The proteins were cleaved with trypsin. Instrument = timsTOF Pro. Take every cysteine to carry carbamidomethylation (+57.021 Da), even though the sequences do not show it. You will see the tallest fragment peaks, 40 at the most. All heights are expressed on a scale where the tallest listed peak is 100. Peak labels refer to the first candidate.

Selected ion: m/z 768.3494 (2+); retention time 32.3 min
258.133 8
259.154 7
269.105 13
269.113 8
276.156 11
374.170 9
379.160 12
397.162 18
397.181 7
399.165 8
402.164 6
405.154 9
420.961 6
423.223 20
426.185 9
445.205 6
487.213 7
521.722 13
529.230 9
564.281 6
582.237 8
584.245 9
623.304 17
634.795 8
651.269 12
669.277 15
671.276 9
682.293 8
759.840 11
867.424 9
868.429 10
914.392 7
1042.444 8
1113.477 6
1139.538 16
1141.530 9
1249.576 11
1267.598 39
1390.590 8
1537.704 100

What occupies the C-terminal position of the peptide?
It is lysine (K).

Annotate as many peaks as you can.
276.156: y2+, 423.223: y3+, 623.304: y5+, 867.424: y7+, 1139.538: y11+, 1267.598: y12+, 269.105: b2+, 397.162: b3+, 582.237: b6+, 669.277: b7+, 1042.444: b10+, 521.722: b10++, 1113.477: b11+, 1249.576: y12-H2O+, 379.160: b3-H2O+, 651.269: b7-H2O+, 759.840: parent-NH3++, 374.170: internal PFE, 445.205: internal PFEA

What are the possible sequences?
HMQGGASPFEAFEK, probability 0.99